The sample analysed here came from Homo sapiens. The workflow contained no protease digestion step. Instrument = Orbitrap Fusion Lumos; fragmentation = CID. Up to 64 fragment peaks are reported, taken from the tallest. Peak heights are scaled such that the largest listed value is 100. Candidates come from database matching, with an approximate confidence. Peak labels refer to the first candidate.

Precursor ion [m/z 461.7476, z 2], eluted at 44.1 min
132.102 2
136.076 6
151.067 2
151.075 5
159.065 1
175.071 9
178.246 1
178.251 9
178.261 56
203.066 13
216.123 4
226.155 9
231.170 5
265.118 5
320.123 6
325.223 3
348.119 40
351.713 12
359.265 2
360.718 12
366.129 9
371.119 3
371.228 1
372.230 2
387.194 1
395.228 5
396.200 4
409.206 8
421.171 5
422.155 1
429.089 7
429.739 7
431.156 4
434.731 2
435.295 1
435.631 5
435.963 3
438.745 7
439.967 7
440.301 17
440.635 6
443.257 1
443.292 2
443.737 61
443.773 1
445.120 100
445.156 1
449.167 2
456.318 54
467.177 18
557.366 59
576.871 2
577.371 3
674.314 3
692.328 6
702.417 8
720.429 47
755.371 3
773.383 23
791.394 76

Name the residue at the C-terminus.
Leucine or isoleucine, written L/I.

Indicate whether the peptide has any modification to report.
No, nothing to report.

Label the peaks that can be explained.
132.102 y1; 231.170 y2; 359.265 y3; 456.318 y4; 557.366 y5; 720.429 y6; 360.718 y6++; 203.066 b2; 366.129 b3; 467.177 b4; 692.328 b6; 791.394 b7; 396.200 b7++; 702.417 y6-H2O; 351.713 y6-H2O++; 395.228 y7-H2O++; 348.119 b3-H2O; 449.167 b4-H2O; 674.314 b6-H2O; 773.383 b7-H2O; 387.194 b7-H2O++; 175.071 a2; 226.155 internal-PK; 265.118 internal-YT; 325.223 internal-PKV; 136.076 imm. Y

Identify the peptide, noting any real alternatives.
DSYTPKVI
Reliability: very high

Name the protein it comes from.
Store-operated calcium entry-associated regulatory factor (SARAF, Q96BY9), residues 74 to 81.